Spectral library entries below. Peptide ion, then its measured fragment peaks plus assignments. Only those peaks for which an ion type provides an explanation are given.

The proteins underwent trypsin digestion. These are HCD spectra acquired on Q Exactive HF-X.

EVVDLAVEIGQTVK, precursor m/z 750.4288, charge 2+
- 129.104 : 28 <y1-18>
- 130.088 : 15 <y1-17>
- 147.115 : 36 <y1>
- 201.126 : 95 <a2>
- 211.110 : 18 <b2-18>
- 229.121 : 100 <b2>
- 300.159 : 19 <int(DLA)>
- 310.180 : 20 <b3-18>
- 328.191 : 26 <b3>
- 329.187 : 14 <int(QTV)>
- 347.233 : 16 <y3>
- 399.227 : 17 <int(VDLA)>
- 425.209 : 50 <b4-18>
- 443.219 : 35 <b4>
- 532.317 : 52 <y5>
- 538.295 : 15 <b5-18>
- 556.307 : 13 <b5>
- 627.343 : 22 <b6>
- 645.404 : 37 <y6>
- 774.445 : 68 <y7>
- 873.516 : 84 <y8>
- 944.553 : 96 <y9>
- 1057.641 : 25 <y10>
- 1172.668 : 45 <y11>
- 1271.735 : 28 <y12>
Reliability: 0.99

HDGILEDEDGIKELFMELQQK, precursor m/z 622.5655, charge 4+
- 101.073 : 13 <Q immonium>
- 102.057 : 39 <E immonium>
- 104.054 : 33 <M immonium>
- 110.073 : 15 <H immonium>
- 120.082 : 100 <F immonium>
- 129.104 : 38 <y1-18>
- 130.088 : 8 <y1-17>
- 147.115 : 15 <y1>
- 227.068 : 10 <int(ED-18)>
- 242.152 : 7 <int(LQ)>
- 243.136 : 8 <int(LE)>
- 245.080 : 19 <int(ED)>
- 253.096 : 17 <b2>
- 257.128 : 6 <int(QQ)>
- 257.164 : 9 <y2-18>
- 258.147 : 20 <y2-17>
- 261.094 : 10 <int(ME)>
- 275.175 : 17 <y2>
- 310.118 : 10 <b3>
- 385.224 : 13 <y3-18>
- 386.208 : 18 <y3-17>
- 388.709 : 9 <y6(2+)>
- 395.208 : 18 <a4>
- 403.234 : 13 <y3>
- 423.204 : 60 <b4>
- 428.254 : 7 <int(GIKE)>
- 516.320 : 44 <y4>
- 518.306 : 31 <int(KELF)>
- 536.289 : 49 <b5>
- 627.360 : 9 <y5-18>
- 645.364 : 62 <y5>
- 647.360 : 11 <y10(2+)>
- 665.333 : 22 <b6>
- 717.335 : 10 <b13-18(2+)>
- 726.346 : 38 <b13(2+)>
- 732.408 : 10 <y12(2+)>
- 773.885 : 7 <b14-18(2+)>
- 776.407 : 53 <y6>
- 780.361 : 24 <b7>
- 782.888 : 24 <b14(2+)>
- 789.925 : 15 <y13(2+)>
- 856.422 : 7 <b15(2+)>
- 856.921 : 9 <b15(2+) iso1>
- 911.960 : 14 <y15(2+)>
- 923.481 : 16 <y7>
- 1165.601 : 6 <y9>
- 1194.545 : 32 <b11>
Reliability: 0.99